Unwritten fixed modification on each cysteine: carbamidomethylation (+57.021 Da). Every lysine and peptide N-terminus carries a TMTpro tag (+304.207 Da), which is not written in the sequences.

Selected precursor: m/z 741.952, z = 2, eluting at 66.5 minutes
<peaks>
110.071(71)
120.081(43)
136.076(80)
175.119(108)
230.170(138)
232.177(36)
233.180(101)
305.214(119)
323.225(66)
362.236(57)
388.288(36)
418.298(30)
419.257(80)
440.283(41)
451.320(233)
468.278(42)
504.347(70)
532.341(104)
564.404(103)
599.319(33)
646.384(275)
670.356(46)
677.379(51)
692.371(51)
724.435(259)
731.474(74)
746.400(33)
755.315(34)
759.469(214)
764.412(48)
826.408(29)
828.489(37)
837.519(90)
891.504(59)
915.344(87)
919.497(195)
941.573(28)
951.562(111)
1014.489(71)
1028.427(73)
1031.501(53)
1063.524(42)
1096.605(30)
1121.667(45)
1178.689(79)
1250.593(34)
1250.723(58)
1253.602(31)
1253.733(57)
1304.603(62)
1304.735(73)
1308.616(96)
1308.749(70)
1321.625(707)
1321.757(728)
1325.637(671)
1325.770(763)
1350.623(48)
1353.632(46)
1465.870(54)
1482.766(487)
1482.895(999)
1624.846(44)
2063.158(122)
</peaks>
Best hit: GGINICLK
Estimated probability: 99%
Runners-up: none
PTMs: only the fixed ones
Elemental formula: C53[13C]14H117N13[15N]4O17S
Matched intensity: 35%
Bond coverage: 7 of 7
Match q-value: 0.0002
Precursor neutral mass: 1481.889 Da
Order not shown by the fragments: none
Peaks accounted for:
y1	451.320
y2	564.404
y3	724.435
y4	837.519
y5	951.562
y7	1121.667
b1	362.236
b2	419.257
b3	532.341
b4	646.384
b5	759.469
b6	919.497
a3	504.347
a5	731.474
a6	891.504
precursor	1482.895
cleaved tag	305.214
Likely also present: DLSGSETSIICCYEQR [z=3] - y1 175.119, b4 677.379, y5 755.315, b5 764.412, y6 915.344, y7 1028.427

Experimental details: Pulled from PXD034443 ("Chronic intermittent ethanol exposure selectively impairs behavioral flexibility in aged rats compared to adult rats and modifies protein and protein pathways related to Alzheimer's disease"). Sample from Rattus norvegicus. Sample details: material: hippocampus; time: aged (70 weeks old at start); tmt mix: ethanol gavage and water gavage rats; fraction: 16. Digestion was done with trypsin. Instrument for these spectra: Q Exactive HF.